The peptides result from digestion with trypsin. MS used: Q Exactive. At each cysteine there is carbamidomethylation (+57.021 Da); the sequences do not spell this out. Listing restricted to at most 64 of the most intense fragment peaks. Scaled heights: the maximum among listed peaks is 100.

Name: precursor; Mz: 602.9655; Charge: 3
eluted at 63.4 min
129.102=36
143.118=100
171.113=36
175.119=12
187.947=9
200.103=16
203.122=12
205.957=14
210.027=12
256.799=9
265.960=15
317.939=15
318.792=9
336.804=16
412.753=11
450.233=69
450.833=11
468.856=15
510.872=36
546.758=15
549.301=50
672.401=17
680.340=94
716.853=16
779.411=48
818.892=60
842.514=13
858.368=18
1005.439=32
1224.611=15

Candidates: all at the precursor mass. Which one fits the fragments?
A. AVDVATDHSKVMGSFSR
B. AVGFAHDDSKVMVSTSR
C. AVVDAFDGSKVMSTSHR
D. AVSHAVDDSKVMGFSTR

Pick B, AVGFAHDDSKVMVSTSR. Number of matched b and y ions: 3 for A, 9 for B, 3 for C and 4 for D.

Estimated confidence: almost certain
Matched peaks:
mz,ion
143.118,a2
171.113,b2
175.119,y1
450.233,y4
549.301,y5
680.340,y6
716.853,y13^2+
779.411,y7
818.892,y15^2+
1224.611,y11